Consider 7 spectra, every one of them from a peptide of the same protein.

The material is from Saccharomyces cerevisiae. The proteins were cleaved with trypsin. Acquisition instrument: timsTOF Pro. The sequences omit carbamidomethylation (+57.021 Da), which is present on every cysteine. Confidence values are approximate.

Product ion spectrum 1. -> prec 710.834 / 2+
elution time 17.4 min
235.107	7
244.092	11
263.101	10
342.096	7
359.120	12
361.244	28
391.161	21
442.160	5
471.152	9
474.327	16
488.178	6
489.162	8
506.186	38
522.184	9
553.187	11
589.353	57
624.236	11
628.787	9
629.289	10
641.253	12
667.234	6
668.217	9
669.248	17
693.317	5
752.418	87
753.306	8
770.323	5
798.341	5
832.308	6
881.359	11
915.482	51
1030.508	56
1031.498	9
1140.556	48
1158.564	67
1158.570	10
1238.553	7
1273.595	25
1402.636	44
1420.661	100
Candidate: FDQDYYDLTIK
Confidence in the match: 99%
Fragment annotation: {"a2": 235.107, "int(DQ)": 244.092, "b2": 263.101, "int(DQD)": 359.120, "y3": 361.244, "b3": 391.161, "int(DYY)": 442.160, "y4": 474.327, "b4-H2O": 488.178, "b4-NH3": 489.162, "b4": 506.186, "int(DQDY)": 522.184, "y5": 589.353, "y10-NH3 2+": 628.787, "y10-NH3 2+ 13C": 629.289, "a5": 641.253, "b5": 669.248, "y6": 752.418, "b6": 832.308, "y7": 915.482, "y8": 1030.508, "y9-H2O": 1140.556, "y9": 1158.570, "y10": 1273.595, "p": 1420.661}

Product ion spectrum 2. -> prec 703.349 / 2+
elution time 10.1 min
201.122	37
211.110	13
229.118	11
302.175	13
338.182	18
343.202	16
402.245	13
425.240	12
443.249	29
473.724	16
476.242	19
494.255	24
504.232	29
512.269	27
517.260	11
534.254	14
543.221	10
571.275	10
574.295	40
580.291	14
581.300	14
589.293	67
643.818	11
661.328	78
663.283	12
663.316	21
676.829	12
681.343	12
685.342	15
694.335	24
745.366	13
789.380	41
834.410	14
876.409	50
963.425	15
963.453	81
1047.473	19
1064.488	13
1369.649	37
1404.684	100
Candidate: EVLTSSQSGDNLR
Confidence in the match: 99%
Fragment annotation: {"a2": 201.122, "b2-H2O": 211.110, "b2": 229.118, "y3": 402.245, "b4-H2O": 425.240, "b4": 443.249, "b5-H2O": 512.269, "y5": 574.295, "y11-H2O 2+": 580.291, "y11 2+": 589.293, "y6": 661.328, "p-H2O 2+": 694.335, "b7": 745.366, "y7": 789.380, "y8": 876.409, "y9": 963.453, "y10-NH3": 1047.473, "y10": 1064.488}

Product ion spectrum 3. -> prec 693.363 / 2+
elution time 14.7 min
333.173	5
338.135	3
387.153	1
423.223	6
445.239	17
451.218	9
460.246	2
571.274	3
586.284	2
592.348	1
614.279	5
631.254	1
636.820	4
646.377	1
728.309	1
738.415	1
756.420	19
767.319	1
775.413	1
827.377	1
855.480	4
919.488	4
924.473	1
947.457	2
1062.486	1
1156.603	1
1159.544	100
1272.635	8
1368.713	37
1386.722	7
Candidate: ILPDGDETLVGEK
Confidence in the match: 99%
Fragment annotation: {"y3": 333.173, "y11-H2O 2+": 571.274, "y12 2+": 636.820, "y6": 646.377, "y7": 775.413, "y9": 947.457, "y10": 1062.486, "y11": 1159.544, "y12": 1272.635}

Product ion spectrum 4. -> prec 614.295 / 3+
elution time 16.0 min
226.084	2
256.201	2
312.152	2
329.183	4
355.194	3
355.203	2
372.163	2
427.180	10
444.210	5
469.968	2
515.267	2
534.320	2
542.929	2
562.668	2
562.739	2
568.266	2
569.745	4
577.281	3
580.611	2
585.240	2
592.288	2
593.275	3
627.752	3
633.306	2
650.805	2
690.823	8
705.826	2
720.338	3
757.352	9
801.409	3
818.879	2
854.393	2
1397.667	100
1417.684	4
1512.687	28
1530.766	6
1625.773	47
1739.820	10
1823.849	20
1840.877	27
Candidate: TNLDPFNRYSEDELK
Confidence in the match: 99%
Fragment annotation: {"b3-NH3": 312.152, "b3": 329.183, "b4-NH3": 427.180, "b4": 444.210, "y9-H2O 2+": 568.266, "y9 2+": 577.281, "y14 3+": 580.611, "y5": 633.306, "y10 2+": 650.805, "y11-NH3 2+": 690.823, "y6": 720.338, "y11": 1397.667, "y12": 1512.687, "y13": 1625.773, "y14": 1739.820, "p": 1840.877}

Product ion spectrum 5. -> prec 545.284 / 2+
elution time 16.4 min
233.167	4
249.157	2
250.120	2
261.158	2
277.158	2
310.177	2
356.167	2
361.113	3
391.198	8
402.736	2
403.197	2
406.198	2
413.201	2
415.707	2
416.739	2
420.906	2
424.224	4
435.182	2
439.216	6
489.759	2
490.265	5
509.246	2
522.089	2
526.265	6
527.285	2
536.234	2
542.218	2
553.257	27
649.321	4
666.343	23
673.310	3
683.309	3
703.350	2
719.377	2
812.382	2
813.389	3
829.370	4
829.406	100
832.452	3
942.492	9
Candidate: FIYLNYEK
Confidence in the match: 99%
Fragment annotation: {"a2": 233.167, "b2": 261.158, "int(YLN)": 391.198, "y6-H2O 2+": 406.198, "b3": 424.224, "y3": 439.216, "y4-NH3": 536.234, "y4": 553.257, "y5-NH3": 649.321, "y5": 666.343, "y6-NH3": 812.382, "y6": 829.406, "y7": 942.492}

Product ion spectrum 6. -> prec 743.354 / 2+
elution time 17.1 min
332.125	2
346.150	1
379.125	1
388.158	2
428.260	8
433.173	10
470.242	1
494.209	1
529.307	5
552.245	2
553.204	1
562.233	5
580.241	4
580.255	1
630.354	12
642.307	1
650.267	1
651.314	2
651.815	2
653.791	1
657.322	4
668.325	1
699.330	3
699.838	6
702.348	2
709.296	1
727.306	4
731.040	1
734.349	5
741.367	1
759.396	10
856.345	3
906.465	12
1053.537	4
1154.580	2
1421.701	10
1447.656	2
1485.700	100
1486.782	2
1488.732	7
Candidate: SPM[Oxidation]TFFETTPVGR
Confidence in the match: 99%
Fragment annotation: {"b3": 332.125, "y4": 428.260, "b4": 433.173, "y5": 529.307, "a5": 552.245, "b5-H2O": 562.233, "b5": 580.241, "y6": 630.354, "y11-H2O 2+": 642.307, "y11 2+": 651.314, "y11 2+ 13C": 651.815, "y12 2+": 699.838, "b6-H2O": 709.296, "b6": 727.306, "p-H2O 2+": 734.349, "y7": 759.396, "b7": 856.345, "y8": 906.465, "y9": 1053.537, "y10": 1154.580, "p": 1485.700}

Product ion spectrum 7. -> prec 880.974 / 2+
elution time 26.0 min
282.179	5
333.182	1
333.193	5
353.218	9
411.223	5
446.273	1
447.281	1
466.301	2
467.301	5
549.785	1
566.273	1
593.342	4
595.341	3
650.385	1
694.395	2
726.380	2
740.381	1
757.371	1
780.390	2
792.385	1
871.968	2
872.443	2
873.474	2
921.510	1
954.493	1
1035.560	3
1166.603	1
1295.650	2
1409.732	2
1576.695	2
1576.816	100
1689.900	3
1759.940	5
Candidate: ALPAIEMNNITFLWK
Confidence in the match: 99%
Fragment annotation: {"b3": 282.179, "y2": 333.193, "b4": 353.218, "int(PAIE)": 411.223, "y3": 446.273, "b5": 466.301, "y4": 593.342, "b6": 595.341, "y5": 694.395, "b7": 726.380, "y12 2+": 740.381, "y13-NH3 2+": 780.390, "p-H2O 2+": 871.968, "y7": 921.510, "y8": 1035.560, "y9": 1166.603, "y10": 1295.650, "y13": 1576.816, "y14": 1689.900}

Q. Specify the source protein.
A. Bile pigment transporter 1 (BPT1, P14772).